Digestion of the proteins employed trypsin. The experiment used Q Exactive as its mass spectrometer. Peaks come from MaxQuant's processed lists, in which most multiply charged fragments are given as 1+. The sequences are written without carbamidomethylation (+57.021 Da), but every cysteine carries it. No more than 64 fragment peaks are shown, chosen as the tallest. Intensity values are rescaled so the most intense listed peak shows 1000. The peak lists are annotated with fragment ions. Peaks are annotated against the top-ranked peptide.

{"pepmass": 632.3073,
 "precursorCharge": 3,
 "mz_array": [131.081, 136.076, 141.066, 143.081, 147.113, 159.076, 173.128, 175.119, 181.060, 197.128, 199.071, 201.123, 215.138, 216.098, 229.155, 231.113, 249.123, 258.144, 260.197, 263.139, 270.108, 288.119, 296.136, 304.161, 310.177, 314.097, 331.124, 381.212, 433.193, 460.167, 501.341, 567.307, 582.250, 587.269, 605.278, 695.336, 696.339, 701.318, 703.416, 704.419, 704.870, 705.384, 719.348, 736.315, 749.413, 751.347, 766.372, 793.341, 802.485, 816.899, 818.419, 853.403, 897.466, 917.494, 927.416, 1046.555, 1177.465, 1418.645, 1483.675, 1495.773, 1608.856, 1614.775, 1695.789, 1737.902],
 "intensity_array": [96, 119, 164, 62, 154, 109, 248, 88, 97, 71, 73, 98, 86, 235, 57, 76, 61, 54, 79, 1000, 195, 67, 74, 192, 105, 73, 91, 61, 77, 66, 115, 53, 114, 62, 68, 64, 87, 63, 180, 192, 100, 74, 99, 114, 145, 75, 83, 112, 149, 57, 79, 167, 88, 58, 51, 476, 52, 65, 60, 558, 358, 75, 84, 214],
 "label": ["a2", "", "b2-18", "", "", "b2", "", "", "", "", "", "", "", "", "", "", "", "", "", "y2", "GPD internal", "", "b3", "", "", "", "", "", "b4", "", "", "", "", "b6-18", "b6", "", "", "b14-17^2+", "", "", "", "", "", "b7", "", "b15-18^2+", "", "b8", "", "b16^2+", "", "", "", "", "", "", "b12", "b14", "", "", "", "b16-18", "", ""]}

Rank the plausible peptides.
1. TGHHTAMGPDGDKLTLPF (confidence 0.99)

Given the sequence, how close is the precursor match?
The calculated m/z equals 632.3087; accordingly, the error equals -2.2 ppm.